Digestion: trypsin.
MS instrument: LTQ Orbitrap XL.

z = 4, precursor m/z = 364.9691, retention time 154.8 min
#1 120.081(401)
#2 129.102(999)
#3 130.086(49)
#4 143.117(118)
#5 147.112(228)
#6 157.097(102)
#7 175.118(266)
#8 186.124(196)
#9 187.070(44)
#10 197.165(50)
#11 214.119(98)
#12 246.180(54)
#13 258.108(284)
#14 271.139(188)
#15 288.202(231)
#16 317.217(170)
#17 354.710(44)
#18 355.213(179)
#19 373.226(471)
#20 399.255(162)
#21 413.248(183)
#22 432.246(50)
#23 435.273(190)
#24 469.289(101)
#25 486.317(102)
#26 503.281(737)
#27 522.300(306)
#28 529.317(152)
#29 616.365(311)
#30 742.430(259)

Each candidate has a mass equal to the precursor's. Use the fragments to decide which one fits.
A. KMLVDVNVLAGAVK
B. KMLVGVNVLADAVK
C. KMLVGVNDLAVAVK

(B)

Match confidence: near certain
Interpreted peaks: 129.102 = y1-H2O, 503.281 = y5, 373.226 = b3, 616.365 = y6, 258.108 = int ADA, 742.430 = b7, 147.112 = y1, 186.124 = int VN-CO, 271.139 = int GVN, 355.213 = b3-H2O, 317.217 = y3, 529.317 = b5, 157.097 = int VG, 214.119 = int VN, 246.180 = y2, 432.246 = y4, 130.086 = y1-NH3, 187.070 = int AD